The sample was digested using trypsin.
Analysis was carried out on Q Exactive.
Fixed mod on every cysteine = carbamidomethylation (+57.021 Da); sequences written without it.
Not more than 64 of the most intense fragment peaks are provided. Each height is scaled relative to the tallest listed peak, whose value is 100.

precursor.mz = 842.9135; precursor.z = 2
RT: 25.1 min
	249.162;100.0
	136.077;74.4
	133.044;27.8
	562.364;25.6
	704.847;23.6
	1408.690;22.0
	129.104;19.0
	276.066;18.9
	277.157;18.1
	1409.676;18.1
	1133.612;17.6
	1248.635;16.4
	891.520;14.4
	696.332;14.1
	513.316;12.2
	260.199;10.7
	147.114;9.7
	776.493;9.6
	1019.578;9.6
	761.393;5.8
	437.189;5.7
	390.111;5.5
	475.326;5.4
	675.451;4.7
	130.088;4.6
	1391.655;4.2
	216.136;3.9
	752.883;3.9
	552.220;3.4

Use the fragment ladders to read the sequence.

The neutral mass of the precursor (m/z 842.9135, 2+) is 1683.812 Da.

y ions: C-terminus first, starting mass water plus a proton (19.018):
y1 147.114: +128.096 = K
y2 260.199: +113.085 = L/I
y4 475.326: +215.127 = tentatively K + S, order unknown
y5 562.364: +87.038 = S
y6 675.451: +113.087 = L/I
y7 776.493: +101.042 = T
y8 891.520: +115.027 = D
y9 1019.578: +128.058 = Q
y10 1133.612: +114.034 = N
y11 1248.635: +115.023 = D
What is left from the last y ion to MH+: 436.18 = a gap, not read here

Here is the b series, read from the N-terminus and starting from a proton (1.007):
b2 277.157: +276.150 = tentatively L/I + Y, order unknown
b3 437.189: +160.032 = C(+57.02)
b4 552.220: +115.031 = D

From these steps alone: [276.150 Da]CDNQDTLS[215.127 Da]LK. Read L as L or I.

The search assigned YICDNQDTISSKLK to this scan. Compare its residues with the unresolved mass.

276.150 = YI (calculated 276.147)
215.127 = SK (calculated 215.127)
Whole peptide: calculated 1683.814 Da, measured 1683.812.

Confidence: 0.99
What each peak is: y1-18 = 129.104 | y1-17 = 130.088 | C(cam) immonium = 133.044 | Y immonium = 136.077 | y1 = 147.114 | internal SK = 216.136 | a2 = 249.162 | y2 = 260.199 | internal CD = 276.066 | b2 = 277.157 | internal CDN = 390.111 | b3 = 437.189 | y4 = 475.326 | b4 = 552.220 | y5 = 562.364 | y6 = 675.451 | y12-17(2+) = 696.332 | y12(2+) = 704.847 | y13-17(2+) = 752.883 | y13(2+) = 761.393 | y7 = 776.493 | y8 = 891.520 | y9 = 1019.578 | y10 = 1133.612 | y11 = 1248.635 | y12-17 = 1391.655 | y12 = 1408.690